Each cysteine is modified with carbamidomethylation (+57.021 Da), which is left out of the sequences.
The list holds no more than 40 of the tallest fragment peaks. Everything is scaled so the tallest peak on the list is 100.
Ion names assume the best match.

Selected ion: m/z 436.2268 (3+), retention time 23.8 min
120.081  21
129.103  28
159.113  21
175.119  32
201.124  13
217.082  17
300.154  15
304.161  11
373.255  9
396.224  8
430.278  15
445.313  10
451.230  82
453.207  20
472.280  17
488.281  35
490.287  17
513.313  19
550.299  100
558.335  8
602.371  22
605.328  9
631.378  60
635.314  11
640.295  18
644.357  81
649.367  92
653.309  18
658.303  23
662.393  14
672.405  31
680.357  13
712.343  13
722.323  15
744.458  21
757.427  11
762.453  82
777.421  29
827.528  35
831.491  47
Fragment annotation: 550.299 = y4 | 649.367 = y5 | 451.230 = y3 | 762.453 = y6 | 175.119 = y1 | 658.303 = b6 | 120.081 = F immonium | 640.295 = b6-H2O | 217.082 = a2 | 304.161 = y2
Call: DEGDKLVVFER (firm)
Mods: none | Bond coverage: 6 of 10 | Protein: 1,4-alpha-glucan branching enzyme (PPAR00522_LOCUS14959, A0A7S0YKA0) | Position in protein: 791-801 | Measured neutral mass: 1305.659 Da | Residues whose order the peaks leave open: D1-K5

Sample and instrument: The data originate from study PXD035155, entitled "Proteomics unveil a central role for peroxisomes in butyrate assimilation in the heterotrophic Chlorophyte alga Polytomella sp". Origin (species): Polytomella sp. SAG 198.80. Recorded for this sample: strain: SAG 198.80; material: cells; medium: HAP medium with acetate (1 gC/L); time: exponential growth phase. Proteins were proteolysed with trypsin. Instrument | Q Exactive HF.